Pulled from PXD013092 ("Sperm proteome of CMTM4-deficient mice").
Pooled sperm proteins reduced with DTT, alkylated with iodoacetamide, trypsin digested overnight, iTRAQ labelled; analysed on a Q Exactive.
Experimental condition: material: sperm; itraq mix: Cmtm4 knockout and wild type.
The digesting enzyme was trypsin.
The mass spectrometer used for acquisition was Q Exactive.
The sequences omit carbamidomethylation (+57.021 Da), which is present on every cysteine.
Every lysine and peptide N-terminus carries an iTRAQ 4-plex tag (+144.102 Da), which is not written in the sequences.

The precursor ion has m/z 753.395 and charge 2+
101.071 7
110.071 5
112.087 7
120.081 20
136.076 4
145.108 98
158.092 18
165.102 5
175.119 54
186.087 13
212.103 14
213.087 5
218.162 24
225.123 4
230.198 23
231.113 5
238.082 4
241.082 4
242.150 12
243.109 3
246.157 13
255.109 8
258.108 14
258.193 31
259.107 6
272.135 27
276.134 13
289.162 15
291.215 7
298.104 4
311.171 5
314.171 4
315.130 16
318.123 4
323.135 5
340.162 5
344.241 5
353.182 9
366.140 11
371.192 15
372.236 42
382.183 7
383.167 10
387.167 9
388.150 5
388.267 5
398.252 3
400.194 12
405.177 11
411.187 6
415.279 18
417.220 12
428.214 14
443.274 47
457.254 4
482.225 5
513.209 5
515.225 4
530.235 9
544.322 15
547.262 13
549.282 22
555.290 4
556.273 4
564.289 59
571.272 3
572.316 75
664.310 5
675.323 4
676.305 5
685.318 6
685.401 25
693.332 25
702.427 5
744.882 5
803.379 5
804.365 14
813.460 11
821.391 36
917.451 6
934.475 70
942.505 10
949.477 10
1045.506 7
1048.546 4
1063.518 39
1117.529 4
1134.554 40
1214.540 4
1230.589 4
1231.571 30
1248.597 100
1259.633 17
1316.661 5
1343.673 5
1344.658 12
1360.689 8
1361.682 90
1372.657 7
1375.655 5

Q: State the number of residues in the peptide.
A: 11 residues long.

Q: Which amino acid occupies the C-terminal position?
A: Arginine (R).

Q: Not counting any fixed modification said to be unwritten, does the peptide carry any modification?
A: No, none.

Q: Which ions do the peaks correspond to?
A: {"Imm-Q": 101.07, "Imm-R-17": 112.09, "Imm-F": 120.08, "tag ion": 145.11, "y1-17": 158.09, "y1": 175.12, "int NA": 186.09, "a1": 230.20, "int LQ": 242.15, "int QN": 243.11, "int QE": 258.11, "b1": 258.19, "y2-17": 272.14, "int FQ": 276.13, "y2": 289.16, "int AEL": 314.17, "int NAE": 315.13, "a2": 344.24, "int ELQ-18": 353.18, "int ELQ": 371.19, "b2": 372.24, "int QEF-18": 387.17, "y3-17": 400.19, "int QEF": 405.18, "a3": 415.28, "y3": 417.22, "int NAEL": 428.21, "b3": 443.27, "a4": 544.32, "y4-17": 547.26, "b4-17": 555.29, "y4": 564.29, "b4": 572.32, "y5-18": 675.32, "y5-17": 676.31, "b5": 685.40, "y5": 693.33, "prec-17^2+": 744.88, "y6-18": 803.38, "y6-17": 804.37, "b6": 813.46, "y6": 821.39, "y7-17": 917.45, "y7": 934.48, "b7": 942.51, "y8-18": 1045.51, "y8": 1063.52, "y9-17": 1117.53, "y9": 1134.55, "y10-18": 1230.59, "y10-17": 1231.57, "y10": 1248.60}

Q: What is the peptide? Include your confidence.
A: INAELQEFQNR
How sure: very strong, 99%
Other candidates: none in contention

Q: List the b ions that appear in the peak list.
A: b1, b2, b3, b4, b5, b6 and b7.